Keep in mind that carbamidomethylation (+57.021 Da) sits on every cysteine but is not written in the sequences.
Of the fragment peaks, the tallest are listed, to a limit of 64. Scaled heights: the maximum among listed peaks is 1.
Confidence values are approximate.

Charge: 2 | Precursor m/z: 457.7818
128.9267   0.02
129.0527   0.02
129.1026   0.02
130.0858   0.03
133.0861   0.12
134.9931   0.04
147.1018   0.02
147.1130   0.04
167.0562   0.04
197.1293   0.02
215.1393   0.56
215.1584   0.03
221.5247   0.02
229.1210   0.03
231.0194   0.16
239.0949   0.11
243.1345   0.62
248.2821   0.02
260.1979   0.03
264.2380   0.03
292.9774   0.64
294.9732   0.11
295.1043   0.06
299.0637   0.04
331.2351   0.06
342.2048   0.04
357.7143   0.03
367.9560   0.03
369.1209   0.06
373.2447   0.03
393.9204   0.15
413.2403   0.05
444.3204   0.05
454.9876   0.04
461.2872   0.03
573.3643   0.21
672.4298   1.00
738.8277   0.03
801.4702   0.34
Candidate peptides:
1. LEVEIAIK [highly likely, 90%]
2. LEVELALK [less likely, 5%]
Calculated monoisotopic mass: 913.5484 Da; Error: +0.7 ppm; Matched intensity: 62%; Stretches of unproven order: none
Assignments under the best match: 147.11 (y1); 260.20 (y2); 331.24 (y3); 444.32 (y4); 573.36 (y5); 672.43 (y6); 801.47 (y7); 243.13 (b2); 342.20 (b3); 129.10 (y1-H2O); 130.09 (y1-NH3); 215.14 (a2); 229.12 (int. EV); 413.24 (int. VEIA)

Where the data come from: Sample origin: Homo sapiens. Protease for the digest: trypsin. Fragmentation: HCD.